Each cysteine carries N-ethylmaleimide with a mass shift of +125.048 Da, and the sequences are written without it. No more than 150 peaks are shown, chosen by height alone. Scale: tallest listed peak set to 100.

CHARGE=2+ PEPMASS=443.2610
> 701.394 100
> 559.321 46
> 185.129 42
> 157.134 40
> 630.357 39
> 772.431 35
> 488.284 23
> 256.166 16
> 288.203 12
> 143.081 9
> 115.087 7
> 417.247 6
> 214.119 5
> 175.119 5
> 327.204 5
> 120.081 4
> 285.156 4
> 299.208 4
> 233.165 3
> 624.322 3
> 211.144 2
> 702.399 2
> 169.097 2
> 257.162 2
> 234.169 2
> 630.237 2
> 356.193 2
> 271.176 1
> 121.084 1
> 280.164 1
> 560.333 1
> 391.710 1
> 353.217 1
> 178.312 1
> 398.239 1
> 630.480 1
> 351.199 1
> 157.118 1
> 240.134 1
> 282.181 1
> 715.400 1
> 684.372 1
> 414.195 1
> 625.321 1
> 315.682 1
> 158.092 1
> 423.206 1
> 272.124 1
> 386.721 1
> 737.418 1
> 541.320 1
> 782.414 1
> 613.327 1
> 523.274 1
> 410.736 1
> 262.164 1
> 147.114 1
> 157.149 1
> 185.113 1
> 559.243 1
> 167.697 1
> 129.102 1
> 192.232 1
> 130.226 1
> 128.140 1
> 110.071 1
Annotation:
* 175.119 = y1 +R
* 288.203 = y2 +L
* 417.247 = y3 +E
* 488.284 = y4 +A
* 559.321 = y5 +A
* 280.164 = y5++
* 630.357 = y6 +A
* 315.682 = y6++
* 701.394 = y7 +A
* 351.199 = y7++
* 772.431 = y8 +A
* 386.721 = y8++
* 185.129 = b2 +LA
* 256.166 = b3 +A
* 327.204 = b4 +A
* 398.239 = b5 +A
* 158.092 = y1-NH3
* 271.176 = y2-NH3
* 613.327 = y6-NH3
* 684.372 = y7-NH3
* 157.134 = a2
* 299.208 = a4
* 115.087 = internal AA-CO
* 143.081 = internal AA
* 214.119 = internal AAA
* 272.124 = internal AAE
* 285.156 = internal AAAA
* 702.399 = y7 iso1
Leading candidate: LAAAAAELR, 0.99
Mods: none
Formula: C38H68N12O12
Theoretical neutral mass: 884.5080 Da
Error: -0.6 ppm
Bond coverage: 8 of 8
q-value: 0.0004
Measured neutral mass: 884.507 Da

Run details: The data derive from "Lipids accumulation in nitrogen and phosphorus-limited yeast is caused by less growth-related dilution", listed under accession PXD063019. Species in the dataset: Yarrowia lipolytica and Rhodotorula toruloides. Peptides were generated by digestion with trypsin. Peptide fragmentation: HCD.